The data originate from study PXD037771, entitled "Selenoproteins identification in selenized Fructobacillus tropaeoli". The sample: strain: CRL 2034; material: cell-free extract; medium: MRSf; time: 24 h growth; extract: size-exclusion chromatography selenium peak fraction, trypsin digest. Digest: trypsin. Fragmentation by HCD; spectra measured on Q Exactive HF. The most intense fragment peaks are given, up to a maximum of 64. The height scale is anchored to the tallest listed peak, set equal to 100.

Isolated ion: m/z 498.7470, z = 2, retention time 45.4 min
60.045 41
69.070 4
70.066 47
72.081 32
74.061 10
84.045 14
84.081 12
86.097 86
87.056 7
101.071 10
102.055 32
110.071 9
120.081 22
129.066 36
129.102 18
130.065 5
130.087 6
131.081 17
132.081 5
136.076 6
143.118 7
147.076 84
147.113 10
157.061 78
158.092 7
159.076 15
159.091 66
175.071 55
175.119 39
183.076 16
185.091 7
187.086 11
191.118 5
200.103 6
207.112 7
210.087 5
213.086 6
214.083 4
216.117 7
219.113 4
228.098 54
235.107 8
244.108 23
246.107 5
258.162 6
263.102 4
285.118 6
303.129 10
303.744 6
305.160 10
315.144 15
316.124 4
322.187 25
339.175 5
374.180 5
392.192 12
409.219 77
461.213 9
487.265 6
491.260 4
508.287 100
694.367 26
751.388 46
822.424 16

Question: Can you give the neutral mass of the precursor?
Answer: Take the m/z, subtract 1.00728, multiply what remains by 2, and you get 995.479 Da.

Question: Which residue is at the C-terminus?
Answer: Arginine (R).

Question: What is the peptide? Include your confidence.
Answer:
#1 SSAGWVSFR, 99%

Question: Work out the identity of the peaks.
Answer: a1 = 60.045, immonium V = 72.081, int AG-CO = 101.071, immonium F = 120.081, int AG = 129.066, int SA-CO = 131.081, a2 = 147.076, b2-H2O = 157.061, y1-NH3 = 158.092, int SA = 159.076, immonium W = 159.091, b2 = 175.071, y1 = 175.119, int SF-CO = 207.112, b3-H2O = 228.098, int SF = 235.107, int GW = 244.108, b3 = 246.107, b4-H2O = 285.118, b4 = 303.129, y2-NH3 = 305.160, int AGW = 315.144, y2 = 322.187, y5-NH3^2+ = 339.175, y3-NH3 = 392.192, y3 = 409.219, y4-NH3 = 491.260, y4 = 508.287, y5 = 694.367, y6 = 751.388, y7 = 822.424

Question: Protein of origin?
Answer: Large-conductance mechanosensitive channel (mscL1, A0A3F3H0S4), residues 21 to 29.